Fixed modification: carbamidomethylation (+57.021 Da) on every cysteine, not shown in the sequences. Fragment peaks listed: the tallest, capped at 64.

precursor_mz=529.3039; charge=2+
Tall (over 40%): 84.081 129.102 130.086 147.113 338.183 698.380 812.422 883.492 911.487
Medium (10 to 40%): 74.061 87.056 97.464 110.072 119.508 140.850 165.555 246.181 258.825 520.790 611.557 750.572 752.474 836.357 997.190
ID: none found

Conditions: The sample was sourced from Homo sapiens. Recorded on Q Exactive.